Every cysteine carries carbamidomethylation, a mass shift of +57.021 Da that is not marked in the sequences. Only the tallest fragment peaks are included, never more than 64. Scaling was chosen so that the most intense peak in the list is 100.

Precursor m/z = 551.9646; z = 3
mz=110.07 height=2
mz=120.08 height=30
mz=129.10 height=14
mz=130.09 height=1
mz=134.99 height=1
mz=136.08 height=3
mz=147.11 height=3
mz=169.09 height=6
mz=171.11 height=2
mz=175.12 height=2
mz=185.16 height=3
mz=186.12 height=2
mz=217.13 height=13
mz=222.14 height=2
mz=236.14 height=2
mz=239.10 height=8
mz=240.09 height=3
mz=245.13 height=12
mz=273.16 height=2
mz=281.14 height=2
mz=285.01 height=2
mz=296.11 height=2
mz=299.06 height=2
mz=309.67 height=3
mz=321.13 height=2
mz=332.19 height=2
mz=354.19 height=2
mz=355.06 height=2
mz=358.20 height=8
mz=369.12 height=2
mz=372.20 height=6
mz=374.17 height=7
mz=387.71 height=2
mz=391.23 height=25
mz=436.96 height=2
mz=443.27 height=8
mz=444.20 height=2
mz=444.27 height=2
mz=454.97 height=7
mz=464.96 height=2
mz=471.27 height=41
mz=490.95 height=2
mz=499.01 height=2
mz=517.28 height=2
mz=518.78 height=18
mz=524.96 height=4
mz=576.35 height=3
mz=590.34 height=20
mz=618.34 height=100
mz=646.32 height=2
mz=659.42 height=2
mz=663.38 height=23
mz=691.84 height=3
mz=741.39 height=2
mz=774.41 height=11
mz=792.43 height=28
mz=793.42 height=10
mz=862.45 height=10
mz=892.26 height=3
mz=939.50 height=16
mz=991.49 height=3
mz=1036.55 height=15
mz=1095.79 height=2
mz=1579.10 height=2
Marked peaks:
y1 147.11
y3 391.23
y5 576.35
y6 663.38
y6^2+ 332.19
y7 792.43
y8 939.50
y9 1036.55
y9^2+ 518.78
b3 372.20
b4 471.27
b4^2+ 236.14
b5 618.34
b5^2+ 309.67
b6^2+ 358.20
b7 862.45
b8 991.49
y1-H2O 129.10
y1-NH3 130.09
y7-H2O 774.41
y7-H2O^2+ 387.71
b3-H2O 354.19
a4 443.27
a5 590.34
int. GK 186.12
int. FP-CO 217.13
int. FP 245.13
int. SGK 273.16
int. PFE 374.17
int. PFESGK 646.32
imm(F) 120.08
Putative peptide: RQSVFPFESGKPFK
Confidence: 0.99
Next best: nothing close
Modifications: none
Formula: C78H116N20O20
Source protein: Galectin-3 (LGALS3, P17931)
Residues: 186-199
Precursor neutral mass: 1652.872 Da

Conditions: Sample organism: Homo sapiens. Method used for fragmentation: HCD.